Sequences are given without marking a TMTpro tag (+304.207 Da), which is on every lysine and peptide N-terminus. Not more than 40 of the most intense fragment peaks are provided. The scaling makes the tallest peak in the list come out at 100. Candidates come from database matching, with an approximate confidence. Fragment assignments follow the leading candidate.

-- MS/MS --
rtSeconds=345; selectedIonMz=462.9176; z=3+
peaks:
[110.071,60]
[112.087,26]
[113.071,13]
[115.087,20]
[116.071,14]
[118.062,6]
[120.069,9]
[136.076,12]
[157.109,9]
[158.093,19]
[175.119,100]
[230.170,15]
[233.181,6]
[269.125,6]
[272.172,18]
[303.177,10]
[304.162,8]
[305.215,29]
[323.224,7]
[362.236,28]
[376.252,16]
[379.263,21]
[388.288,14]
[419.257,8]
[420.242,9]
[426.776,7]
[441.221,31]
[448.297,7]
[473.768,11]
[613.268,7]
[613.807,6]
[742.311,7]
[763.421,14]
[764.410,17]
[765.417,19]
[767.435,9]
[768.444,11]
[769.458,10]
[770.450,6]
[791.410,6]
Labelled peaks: 175.119: y1 +R | 304.162: y2 +E | 441.221: y3 +H | 613.268: y5 +GD | 742.311: y6 +E | 376.252: b1 +A | 323.224: b3^2 +LR | 473.768: b6^2 +EGD | 157.109: y1-H2O | 158.093: y1-NH3 | 110.071: imm(H) | 112.087: imm(R-NH3) | 305.215: whole tag
Putative peptide: ALREGDHER
P(correct): 99%
Mods: only the fixed ones; Formula: C51[13C]7H96N18[15N]2O19; Error: -1.9 ppm; Source protein: Protein disulfide-isomerase A5 (PDIA5, Q14554); Location: 503-511; Taxon: Homo sapiens; Order not fixed by the main ion series: L2-R3, G5-D6

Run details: The sample was prepared from Homo sapiens. Sample conditions: strain: LNCaP; material: nuclear lysate. The protease here was trypsin. Acquisition details: instrument Orbitrap Exploris 480, fragmentation HCD.